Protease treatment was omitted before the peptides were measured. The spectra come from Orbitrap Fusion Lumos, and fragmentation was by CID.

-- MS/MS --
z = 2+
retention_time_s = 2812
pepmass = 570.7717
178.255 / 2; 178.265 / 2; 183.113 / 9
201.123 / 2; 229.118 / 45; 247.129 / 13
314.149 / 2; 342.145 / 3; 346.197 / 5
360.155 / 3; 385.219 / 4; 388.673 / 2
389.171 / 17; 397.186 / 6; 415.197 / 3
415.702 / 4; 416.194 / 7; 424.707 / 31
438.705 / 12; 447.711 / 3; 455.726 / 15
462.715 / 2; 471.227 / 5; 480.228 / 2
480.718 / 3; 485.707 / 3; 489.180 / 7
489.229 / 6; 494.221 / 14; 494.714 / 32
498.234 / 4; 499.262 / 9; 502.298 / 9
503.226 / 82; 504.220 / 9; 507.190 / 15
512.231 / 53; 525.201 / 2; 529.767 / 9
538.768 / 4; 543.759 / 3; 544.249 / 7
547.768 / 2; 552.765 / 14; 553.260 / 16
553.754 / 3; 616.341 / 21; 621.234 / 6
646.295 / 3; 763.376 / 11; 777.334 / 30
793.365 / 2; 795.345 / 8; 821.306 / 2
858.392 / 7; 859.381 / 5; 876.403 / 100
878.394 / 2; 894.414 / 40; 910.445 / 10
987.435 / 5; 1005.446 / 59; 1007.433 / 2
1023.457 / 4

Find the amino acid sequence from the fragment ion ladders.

The precursor has m/z 570.7717 and charge 2+, which gives a neutral mass of 1139.529 Da.

y ions in order from the C-terminus, measured from water plus a proton (19.018):
y2 247.129: +228.111 = a gap that fits D + L/I, or E + V, or M + P (order open)
y3 346.197: +99.068 = V
y4 502.298: +156.101 = R
y5 616.341: +114.043 = N
y6 763.376: +147.035 = M(+15.99)
y7 910.445: +147.069 = F
Difference between MH+ and the last y ion: 230.09 = a gap that fits E + T, or M + V (order open)

b ladder, starting at 1.007 for a proton, read from the N-terminus:
b(n) 525.201: +524.194 = a stretch of undetermined residues
b(n) 795.345: +270.144 = a gap that fits N + R (order open)
b(n) 894.414: +99.069 = V
b(n) 1023.457: +129.043 = E
MH+ minus water minus the last b ion: 99.07 = V

These steps get as far as {230.09}FM[+15.9949]NRVEV, leaving the gaps open.

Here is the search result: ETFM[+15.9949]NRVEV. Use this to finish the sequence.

ET weighs 230.090, for the gap of 230.09.
The peptide's calculated mass is 1139.528 Da.

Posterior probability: 99%
Labelled peaks: 229.12 y2-H2O; 247.13 y2; 346.20 y3; 360.16 b3-H2O; 385.22 internal-RVE; 389.17 b6-H2O^2; 438.71 b7-H2O^2; 447.71 b7^2; 455.73 y7^2; 499.26 internal-NRVE; 502.30 y4; 503.23 b8-H2O^2; 507.19 b4-H2O; 512.23 b8^2; 525.20 b4; 538.77 prec-CH4SO^2; 616.34 y5; 621.23 b5-H2O; 763.38 y6; 777.33 b6-H2O; 795.35 b6; 876.40 b7-H2O; 894.41 b7; 910.45 y7; 1005.45 b8-H2O; 1023.46 b8